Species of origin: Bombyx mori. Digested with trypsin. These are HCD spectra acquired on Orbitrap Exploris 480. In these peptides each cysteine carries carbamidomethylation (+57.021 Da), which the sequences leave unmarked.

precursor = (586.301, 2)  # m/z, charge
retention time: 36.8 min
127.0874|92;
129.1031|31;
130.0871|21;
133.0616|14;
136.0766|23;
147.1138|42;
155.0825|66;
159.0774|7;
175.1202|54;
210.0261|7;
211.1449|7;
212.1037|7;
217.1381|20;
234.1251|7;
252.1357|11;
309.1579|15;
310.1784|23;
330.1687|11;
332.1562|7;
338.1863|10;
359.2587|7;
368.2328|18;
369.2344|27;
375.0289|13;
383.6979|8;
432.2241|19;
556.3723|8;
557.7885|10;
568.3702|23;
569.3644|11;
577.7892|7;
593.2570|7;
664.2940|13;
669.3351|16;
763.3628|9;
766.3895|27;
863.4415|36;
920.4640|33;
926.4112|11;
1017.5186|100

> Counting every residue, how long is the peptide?
It has 12 residues.

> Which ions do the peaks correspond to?
1017.5186 y10, 127.0874 a2, 155.0825 b2, 175.1202 y1, 863.4415 y8, 920.4640 y9, 766.3895 y7, 432.2241 y8 2+, 669.3351 y6, 309.1579 b4, 252.1357 b3, 557.7885 y11 2+, 383.6979 y7 2+, 212.1037 internal PN, 577.7892 precursor-NH3 2+, 234.1251 b3-H2O

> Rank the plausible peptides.
- GPPGPPPPNADR 0.99

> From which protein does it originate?
Uncharacterized protein (A0A8R1WHV7), residues 1043 to 1054.

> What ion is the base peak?
What appears at m/z 1017.5186 is y10, namely the last 10 residues (PGPPPPNADR), charge 1+.

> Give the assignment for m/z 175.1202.
The peak at m/z 175.1202 is the ion y1, which here means the last residue (R), charge 1+.

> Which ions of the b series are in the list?
b2, b3 and b4.